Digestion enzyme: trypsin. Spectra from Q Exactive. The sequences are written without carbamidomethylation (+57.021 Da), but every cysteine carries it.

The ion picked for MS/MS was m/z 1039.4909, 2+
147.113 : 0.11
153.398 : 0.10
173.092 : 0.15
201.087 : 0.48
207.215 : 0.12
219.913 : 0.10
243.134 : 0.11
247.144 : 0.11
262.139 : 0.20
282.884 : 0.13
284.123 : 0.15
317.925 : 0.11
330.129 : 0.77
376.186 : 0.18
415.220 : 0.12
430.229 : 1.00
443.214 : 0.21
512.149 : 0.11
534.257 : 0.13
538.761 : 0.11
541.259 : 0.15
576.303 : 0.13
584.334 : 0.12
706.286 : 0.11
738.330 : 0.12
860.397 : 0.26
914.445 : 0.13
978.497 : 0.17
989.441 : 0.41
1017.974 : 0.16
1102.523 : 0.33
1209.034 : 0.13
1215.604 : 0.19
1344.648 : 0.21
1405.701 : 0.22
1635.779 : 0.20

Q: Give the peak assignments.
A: y1 (147.113), y2 (262.139), y4 (430.229), y8 (860.397), y9 (989.441), y10 (1102.523), y11 (1215.604), y12 (1344.648), y14 (1635.779), b2 (201.087), b3 (330.129), b4 (443.214), a2 (173.092), a4 (415.220), int(EI) (243.134), int(DPA) (284.123), int(EIYQ) (534.257)

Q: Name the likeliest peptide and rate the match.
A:
#1 AEEIYQELLESDLDPADK (99%)

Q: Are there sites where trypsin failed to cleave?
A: Count: 0.

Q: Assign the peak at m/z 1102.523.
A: The peak at m/z 1102.523 belongs to y10, i.e. the last 10 residues (LESDLDPADK), charge 1+.

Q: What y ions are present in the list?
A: y1, y2, y4, y8, y9, y10, y11, y12 and y14.